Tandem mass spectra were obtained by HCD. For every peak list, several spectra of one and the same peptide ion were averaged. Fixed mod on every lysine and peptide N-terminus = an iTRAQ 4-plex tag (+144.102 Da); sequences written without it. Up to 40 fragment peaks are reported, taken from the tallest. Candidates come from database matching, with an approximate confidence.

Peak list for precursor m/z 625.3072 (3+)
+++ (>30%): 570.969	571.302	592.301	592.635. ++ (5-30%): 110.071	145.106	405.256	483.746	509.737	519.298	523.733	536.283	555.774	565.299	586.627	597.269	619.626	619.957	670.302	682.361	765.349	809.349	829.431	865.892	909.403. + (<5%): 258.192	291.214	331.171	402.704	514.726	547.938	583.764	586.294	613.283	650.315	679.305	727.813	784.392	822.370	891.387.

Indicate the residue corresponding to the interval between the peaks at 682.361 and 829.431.
The gap comes to 147.070. The residue that fits is phenylalanine (F), residue mass 147.068.

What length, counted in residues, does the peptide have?
It contains 13 residues.

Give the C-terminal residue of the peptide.
The residue is lysine (K).

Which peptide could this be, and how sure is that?
IYDNNGSHFYNNK
How sure: 99%

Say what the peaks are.
110.071 is imm(H), 145.106 is intact tag, 258.192 is b1, 291.214 is y1, 405.256 is y2, 483.746 is y6++, 514.726 is b8-NH3++, 519.298 is y3, 536.283 is b3, 555.774 is y8++, 619.626 is parent-NH3+++, 619.957 is parent-NH3+++ 13C, 682.361 is y4, 829.431 is y5, 891.387 is b7-NH3